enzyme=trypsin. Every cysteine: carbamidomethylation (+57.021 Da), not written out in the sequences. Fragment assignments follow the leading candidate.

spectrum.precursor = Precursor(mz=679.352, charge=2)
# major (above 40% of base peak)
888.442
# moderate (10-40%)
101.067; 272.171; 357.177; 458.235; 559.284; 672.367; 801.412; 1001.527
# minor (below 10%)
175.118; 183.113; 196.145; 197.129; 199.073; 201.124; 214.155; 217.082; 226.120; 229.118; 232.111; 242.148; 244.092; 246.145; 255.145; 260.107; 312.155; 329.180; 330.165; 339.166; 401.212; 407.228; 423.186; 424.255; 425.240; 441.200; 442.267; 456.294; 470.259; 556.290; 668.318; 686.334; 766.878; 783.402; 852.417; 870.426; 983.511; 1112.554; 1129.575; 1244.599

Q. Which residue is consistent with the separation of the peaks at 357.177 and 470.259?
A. The peaks are 113.082 apart, matching leucine or isoleucine (L/I) with residue mass 113.084.

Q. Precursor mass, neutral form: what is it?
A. Subtract 1.00728 from the m/z and multiply the result by 2: 1356.689 Da.

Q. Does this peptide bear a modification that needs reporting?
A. No, there is none to report.

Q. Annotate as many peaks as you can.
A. y1 175.118; int. SE-H2O 199.073; a2 201.124; int. QI-CO 214.155; int. SE 217.082; b2 229.118; int. QI 242.148; int. DQ 244.092; y2-NH3 255.145; y2 272.171; int. ISE-H2O 312.155; a3 329.180; int. ISE 330.165; b3-H2O 339.166; b3 357.177; y3 401.212; a4 442.267; y4 458.235; b4 470.259; y10-H2O^2+ 556.290; y5 559.284; b6-H2O 668.318; y6 672.367; b6 686.334; y7-H2O 783.402; y7 801.412; y8-H2O 870.426; y8 888.442; y9-H2O 983.511; y9 1001.527; y10-NH3 1112.554; y10 1129.575; y11 1244.599

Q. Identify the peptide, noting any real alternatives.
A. LDQISELTGEPR, probability 99%

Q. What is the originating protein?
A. t-SNARE coiled-coil homology domain-containing protein (SMACR_06984, A0A8S8ZI05), residues 32 to 43.

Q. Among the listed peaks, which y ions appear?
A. y1, y2, y3, y4, y5, y6, y7, y8, y9, y10 and y11.

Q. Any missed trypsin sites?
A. Missed sites: 0.